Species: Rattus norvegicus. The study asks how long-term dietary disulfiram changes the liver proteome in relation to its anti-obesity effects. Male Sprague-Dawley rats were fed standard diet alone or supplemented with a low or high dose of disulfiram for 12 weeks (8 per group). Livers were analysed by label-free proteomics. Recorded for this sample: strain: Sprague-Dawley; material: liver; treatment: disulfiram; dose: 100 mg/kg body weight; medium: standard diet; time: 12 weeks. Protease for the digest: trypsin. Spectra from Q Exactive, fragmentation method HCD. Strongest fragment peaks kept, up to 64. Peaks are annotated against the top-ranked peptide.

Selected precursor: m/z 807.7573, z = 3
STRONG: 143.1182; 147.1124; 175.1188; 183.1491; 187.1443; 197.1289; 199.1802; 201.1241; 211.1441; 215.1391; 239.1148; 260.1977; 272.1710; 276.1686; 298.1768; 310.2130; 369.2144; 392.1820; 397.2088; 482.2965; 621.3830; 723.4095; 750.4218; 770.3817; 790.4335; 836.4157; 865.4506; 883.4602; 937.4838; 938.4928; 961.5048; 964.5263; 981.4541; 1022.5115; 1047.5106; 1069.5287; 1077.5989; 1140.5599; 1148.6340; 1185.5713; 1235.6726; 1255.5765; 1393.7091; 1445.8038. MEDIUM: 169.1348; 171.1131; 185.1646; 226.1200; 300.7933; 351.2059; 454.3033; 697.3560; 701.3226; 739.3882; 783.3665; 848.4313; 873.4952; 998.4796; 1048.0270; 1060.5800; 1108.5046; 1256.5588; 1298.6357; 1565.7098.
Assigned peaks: y(1) (175.1188) | a(2) (187.1443) | b(2)-18 (197.1289) | b(2) (215.1391) | y(2) (276.1686) | b(3)-18 (310.2130) | internal-LYD (392.1820) | y(13)^2+ (697.3560) | y(6) (770.3817) | b(7) (790.4335) | y(7)-18 (865.4506) | y(7) (883.4602) | y(8)-17 (981.4541) | y(8) (998.4796) | y(19)^2+ (1047.5106) | y(9) (1069.5287) | y(10) (1140.5599) | y(13) (1393.7091)
Sequence: LTLYDIAHTPGVAADLS(+27.99)HIETR, leaning / LTLYDIAHTPGVAADLSHIET(+27.99)R, doubtful
The peaks do not settle the modification site.
Observed mass: 2420.250 Da